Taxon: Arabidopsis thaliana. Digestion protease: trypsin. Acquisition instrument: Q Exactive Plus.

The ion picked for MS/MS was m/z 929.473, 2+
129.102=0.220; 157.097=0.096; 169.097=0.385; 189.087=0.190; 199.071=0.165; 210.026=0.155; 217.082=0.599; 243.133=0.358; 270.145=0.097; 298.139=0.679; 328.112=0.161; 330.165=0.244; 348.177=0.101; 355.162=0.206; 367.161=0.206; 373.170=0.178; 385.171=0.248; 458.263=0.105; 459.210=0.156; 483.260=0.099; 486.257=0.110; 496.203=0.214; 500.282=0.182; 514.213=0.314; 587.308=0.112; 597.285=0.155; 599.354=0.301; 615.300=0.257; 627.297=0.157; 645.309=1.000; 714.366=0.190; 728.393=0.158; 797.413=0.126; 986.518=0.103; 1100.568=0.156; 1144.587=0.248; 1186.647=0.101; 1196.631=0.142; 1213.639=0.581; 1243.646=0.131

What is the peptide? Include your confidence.
GVSELEVGKSNLPAESEL (99%)

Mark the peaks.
[(645.309, "y6"), (298.139, "int PAE"), (217.082, "int SE"), (1213.639, "b12"), (169.097, "int PA"), (243.133, "y2-H2O"), (514.213, "int PAESE"), (615.300, "b6"), (385.171, "int PAES"), (1144.587, "y11"), (330.165, "y3-H2O"), (129.102, "a2"), (355.162, "b4-H2O"), (189.087, "int SE-CO"), (714.366, "b7"), (373.170, "b4"), (199.071, "int SE-H2O"), (627.297, "y6-H2O"), (459.210, "y4-H2O"), (1100.568, "b11"), (597.285, "b6-H2O"), (1196.631, "b12-NH3"), (1243.646, "y12"), (587.308, "a6"), (486.257, "b5"), (458.263, "a5"), (986.518, "b10"), (348.177, "y3"), (157.097, "b2")]

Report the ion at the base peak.
m/z 645.309 is y6: the last 6 residues (PAESEL), charge 1+.

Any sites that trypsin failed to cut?
The missed-cleavage count is 1, with no cut after K9.